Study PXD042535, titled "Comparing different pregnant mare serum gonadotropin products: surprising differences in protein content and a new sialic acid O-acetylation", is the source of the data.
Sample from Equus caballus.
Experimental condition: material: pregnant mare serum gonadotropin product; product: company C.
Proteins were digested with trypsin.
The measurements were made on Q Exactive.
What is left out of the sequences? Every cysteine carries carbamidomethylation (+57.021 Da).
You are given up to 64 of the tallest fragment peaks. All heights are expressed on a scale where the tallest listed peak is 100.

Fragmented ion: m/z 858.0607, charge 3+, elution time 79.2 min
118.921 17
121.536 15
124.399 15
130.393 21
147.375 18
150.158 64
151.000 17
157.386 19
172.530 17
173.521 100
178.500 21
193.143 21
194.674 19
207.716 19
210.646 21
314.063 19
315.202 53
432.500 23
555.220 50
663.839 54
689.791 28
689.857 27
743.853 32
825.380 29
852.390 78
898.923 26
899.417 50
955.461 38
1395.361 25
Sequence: QPNCYLFYCPSEEACPLKPAK
Certainty: probable
Other possibilities: n/a
Calculated monoisotopic mass: 2571.1596 Da; Bonds covered: 6 of 20; From protein: MANSC domain containing 1 (MANSC1, A0A5F5Q0C3); Residues: 58-78; Organism: Equus caballus; Precursor neutral mass: 2571.160 Da
Annotated peaks:
ion	m/z
y3	315.202
y12++	663.839
y13++	743.853
y14++	825.380
y15++	898.923
y16++	955.461
p-NH3+++	852.390
y15++ iso1	899.417